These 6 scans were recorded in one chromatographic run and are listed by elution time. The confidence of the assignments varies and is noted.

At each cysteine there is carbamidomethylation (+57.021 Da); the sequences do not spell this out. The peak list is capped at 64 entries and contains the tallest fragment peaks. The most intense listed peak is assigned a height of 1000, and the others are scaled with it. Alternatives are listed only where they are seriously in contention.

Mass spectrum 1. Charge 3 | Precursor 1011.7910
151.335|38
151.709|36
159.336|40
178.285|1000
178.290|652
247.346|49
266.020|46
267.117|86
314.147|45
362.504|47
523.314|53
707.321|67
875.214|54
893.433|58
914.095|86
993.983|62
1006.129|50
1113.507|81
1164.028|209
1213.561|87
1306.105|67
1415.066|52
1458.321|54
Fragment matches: a2 (267.117), QGQ internal (314.147), b6 (707.321), y20^2+ (1113.507), y21^2+ (1164.028), y22^2+ (1213.561), y24^2+ (1306.105)
Interpretation: YMQGQVTADVSQM[Oxidation]AEDQHLLAAHCDAK
How sure: uncertain

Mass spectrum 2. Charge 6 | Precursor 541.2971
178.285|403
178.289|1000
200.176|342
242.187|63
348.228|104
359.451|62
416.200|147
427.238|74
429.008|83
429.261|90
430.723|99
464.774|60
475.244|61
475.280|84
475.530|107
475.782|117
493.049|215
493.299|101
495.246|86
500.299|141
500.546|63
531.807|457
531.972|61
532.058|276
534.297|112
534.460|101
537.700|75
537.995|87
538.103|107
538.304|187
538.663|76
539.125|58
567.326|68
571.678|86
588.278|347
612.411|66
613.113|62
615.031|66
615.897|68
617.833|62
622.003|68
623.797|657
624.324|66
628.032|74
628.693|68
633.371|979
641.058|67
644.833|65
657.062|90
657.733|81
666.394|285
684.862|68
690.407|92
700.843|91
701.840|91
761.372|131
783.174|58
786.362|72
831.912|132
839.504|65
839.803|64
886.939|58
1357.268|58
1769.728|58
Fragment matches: y11^3+ (416.200), y7^2+ (430.723), y3 (475.244), y8^2+ (495.246), b13^3+ (500.299), b14^3+ (537.995), b15^3+ (571.678), y10^2+ (588.278), b11^2+ (615.897), y11^2+ (623.797), b17^3+ (633.371), b18^3+ (666.394), y13^2+ (701.840), y6 (761.372)
Interpretation: RGQRPAKPLLLMHITQGVAGEEVNTAHYR
How sure: probable

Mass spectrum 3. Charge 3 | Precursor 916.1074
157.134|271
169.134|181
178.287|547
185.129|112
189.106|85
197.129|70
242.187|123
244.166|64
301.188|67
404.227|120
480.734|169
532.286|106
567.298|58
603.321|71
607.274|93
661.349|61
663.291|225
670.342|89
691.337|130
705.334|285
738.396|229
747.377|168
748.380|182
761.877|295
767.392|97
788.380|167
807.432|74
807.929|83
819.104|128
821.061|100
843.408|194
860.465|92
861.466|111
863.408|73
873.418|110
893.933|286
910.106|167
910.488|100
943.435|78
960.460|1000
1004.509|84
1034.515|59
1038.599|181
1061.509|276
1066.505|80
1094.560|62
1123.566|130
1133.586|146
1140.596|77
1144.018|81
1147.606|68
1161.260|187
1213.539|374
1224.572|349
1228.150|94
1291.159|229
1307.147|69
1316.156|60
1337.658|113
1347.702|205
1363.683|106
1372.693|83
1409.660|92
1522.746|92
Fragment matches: PV-CO internal (169.134), PV internal (197.129), y9^2+ (480.734), b10^2+ (607.274), y6 (663.291), b12^2+ (705.334), b13^2+ (761.877), y14^2+ (767.392), b14^2+ (843.408), y8 (863.408), b15^2+ (893.933), parent-H2O^3+ (910.106), y9-NH3 (943.435), y9 (960.460), y10 (1061.509), b9 (1066.505), b10 (1213.539), y11 (1224.572), y12 (1337.658), b12 (1409.660), b13 (1522.746)
Interpretation: LVNNHLDEMM[Oxidation]PVIYTPTVGAACER
How sure: probable
Likely co-fragmented peptide: ALVEQEPSDNDLAEEELLSQGATQR (3+, m/z 914.78): b2 (185.129), y3 (404.227), y5 (532.286), b6 (670.342), y7 (747.377), y8 (860.465)

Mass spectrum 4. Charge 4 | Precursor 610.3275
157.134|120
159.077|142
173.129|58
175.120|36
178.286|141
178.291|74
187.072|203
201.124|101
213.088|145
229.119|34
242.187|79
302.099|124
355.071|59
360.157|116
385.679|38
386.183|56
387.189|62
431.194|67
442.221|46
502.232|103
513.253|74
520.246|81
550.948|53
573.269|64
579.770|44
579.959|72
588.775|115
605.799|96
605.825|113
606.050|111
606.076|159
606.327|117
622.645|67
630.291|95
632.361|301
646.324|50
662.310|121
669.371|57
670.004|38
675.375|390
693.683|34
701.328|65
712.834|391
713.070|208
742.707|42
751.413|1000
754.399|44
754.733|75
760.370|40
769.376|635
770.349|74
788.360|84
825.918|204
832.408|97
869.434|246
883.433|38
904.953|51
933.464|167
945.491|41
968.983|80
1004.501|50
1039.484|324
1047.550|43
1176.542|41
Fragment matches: a2 (159.077), b2 (187.072), y2-NH3 (201.124), b3 (302.099), y4-NH3 (387.189), parent-H2O^4+ (605.825), parent-NH3^4+ (606.076), parent-NH3^4+ iso1 (606.327), y17^3+ (632.361), y18^3+ (675.375), y19^3+ (713.070), y20^3+ (751.413), y8 (832.408), y9 (945.491)
Interpretation: GEDIEPLRLEVNKLGEELDAAK
How sure: probable

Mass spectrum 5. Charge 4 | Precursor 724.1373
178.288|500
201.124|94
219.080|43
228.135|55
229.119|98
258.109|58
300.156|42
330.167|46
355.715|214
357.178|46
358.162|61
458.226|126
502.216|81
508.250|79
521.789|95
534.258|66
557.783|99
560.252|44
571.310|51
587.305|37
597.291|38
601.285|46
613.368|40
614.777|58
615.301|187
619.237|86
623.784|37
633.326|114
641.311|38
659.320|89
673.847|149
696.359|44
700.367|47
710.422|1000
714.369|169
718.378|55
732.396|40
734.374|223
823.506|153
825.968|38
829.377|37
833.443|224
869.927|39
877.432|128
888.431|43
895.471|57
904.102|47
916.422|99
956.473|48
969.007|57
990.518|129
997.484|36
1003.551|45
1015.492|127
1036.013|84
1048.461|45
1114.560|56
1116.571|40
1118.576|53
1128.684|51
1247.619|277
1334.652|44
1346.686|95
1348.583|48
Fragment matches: b2 (219.080), AVE internal (300.156), y6^2+ (355.715), VEQ internal (357.178), b6 (560.252), y5 (613.368), b7-H2O (641.311), b7 (659.320), y6 (710.422), y7 (823.506), y15^2+ (825.968), a9 (888.431), b9 (916.422), b10-H2O (997.484), b10 (1015.492), b11 (1114.560)
Interpretation: SMAAQAVEQVVEQGQSLSNILPPLQQK
How sure: probable

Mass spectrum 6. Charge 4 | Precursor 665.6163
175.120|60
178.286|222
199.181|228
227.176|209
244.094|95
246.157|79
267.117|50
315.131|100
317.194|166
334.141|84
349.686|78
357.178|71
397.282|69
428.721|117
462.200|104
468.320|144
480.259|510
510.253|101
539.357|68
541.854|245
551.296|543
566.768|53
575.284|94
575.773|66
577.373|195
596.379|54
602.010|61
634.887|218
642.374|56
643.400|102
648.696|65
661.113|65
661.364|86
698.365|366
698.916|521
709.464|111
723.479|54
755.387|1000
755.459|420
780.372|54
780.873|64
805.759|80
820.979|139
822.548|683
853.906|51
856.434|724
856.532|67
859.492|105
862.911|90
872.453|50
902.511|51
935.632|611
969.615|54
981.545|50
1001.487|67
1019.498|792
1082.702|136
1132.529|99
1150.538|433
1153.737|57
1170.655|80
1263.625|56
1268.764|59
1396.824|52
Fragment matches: y1 (175.120), a2 (199.181), b2 (227.176), DQ internal (244.094), y2 (246.157), ADQ internal (315.131), y3 (317.194), FAD internal (334.141), y6^2+ (349.686), DQI internal (357.178), b4 (397.282), y8^2+ (428.721), FADQ internal (462.200), b9^2+ (468.320), y4 (480.259), y9^2+ (510.253), b10^2+ (541.854), y5 (551.296), y10-H2O^2+ (566.768), y10^2+ (575.773), b11^2+ (577.373), b12^2+ (634.887), parent-H2O^4+ (661.113), parent-NH3^4+ (661.364), y6 (698.365), b13^2+ (698.916), b7 (723.479), y7 (755.387), b14^2+ (755.459), y14-H2O^2+ (780.372), y14-H2O^2+ iso1 (780.873), b15^2+ (820.979), b8 (822.548), y15-H2O^2+ (853.906), y8 (856.434), y15^2+ (862.911), b16^2+ (902.511), b9 (935.632), b18^2+ (981.545), y9-H2O (1001.487), y9 (1019.498), b10 (1082.702), y10-H2O (1132.529), y10 (1150.538), b11 (1153.737), y11 (1263.625), b12 (1268.764), b13 (1396.824)
Interpretation: ILGLKPTVIFADQIMYTGFAYAAR
How sure: secure

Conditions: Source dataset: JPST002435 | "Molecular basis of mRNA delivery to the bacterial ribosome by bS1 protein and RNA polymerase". The sample under study is from Escherichia coli. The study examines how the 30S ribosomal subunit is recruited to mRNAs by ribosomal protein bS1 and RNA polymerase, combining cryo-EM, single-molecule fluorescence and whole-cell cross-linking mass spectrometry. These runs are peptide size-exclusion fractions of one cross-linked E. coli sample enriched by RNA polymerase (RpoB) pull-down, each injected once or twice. Conditions of this sample: fraction: peptide SEC fraction 7. Peptides were produced with trypsin as the protease. Acquisition: HCD on Orbitrap Fusion Lumos.